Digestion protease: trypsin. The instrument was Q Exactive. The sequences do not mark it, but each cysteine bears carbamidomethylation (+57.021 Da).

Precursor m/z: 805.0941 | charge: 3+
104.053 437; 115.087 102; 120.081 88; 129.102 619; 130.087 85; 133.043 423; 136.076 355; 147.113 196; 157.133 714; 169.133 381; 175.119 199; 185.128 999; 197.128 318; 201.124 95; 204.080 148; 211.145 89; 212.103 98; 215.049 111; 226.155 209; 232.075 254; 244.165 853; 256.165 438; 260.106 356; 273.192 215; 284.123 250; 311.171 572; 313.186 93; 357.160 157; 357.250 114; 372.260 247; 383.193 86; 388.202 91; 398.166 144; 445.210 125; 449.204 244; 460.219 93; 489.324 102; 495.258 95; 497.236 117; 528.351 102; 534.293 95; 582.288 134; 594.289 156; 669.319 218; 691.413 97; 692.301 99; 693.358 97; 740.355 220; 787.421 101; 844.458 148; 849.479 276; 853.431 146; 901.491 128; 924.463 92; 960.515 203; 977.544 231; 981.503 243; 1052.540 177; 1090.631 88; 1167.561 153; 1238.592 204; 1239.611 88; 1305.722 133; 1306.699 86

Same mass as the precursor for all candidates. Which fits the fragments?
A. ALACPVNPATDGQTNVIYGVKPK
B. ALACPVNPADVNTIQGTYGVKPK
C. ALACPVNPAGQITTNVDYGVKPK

Best fit: B

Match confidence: 0.99
Peak annotations: y1-H2O (129.102), y1-NH3 (130.087), imm(C(cam)) (133.043), imm(Y) (136.076), y1 (147.113), a2 (157.133), b2 (185.128), y2-H2O (226.155), y2 (244.165), b3 (256.165), int PAD (284.123), int PVN (311.171), int CPV (357.160), y3 (372.260), int PADV (383.193), int NPAD (398.166), int PADVN (497.236), y5 (528.351), int PVNPAD (594.289), y6 (691.413), y15-NH3^2 (787.421), y16^2 (844.458), y8 (849.479), y17^2 (901.491), y9-NH3 (960.515), y9 (977.544), y10 (1090.631), y12 (1305.722)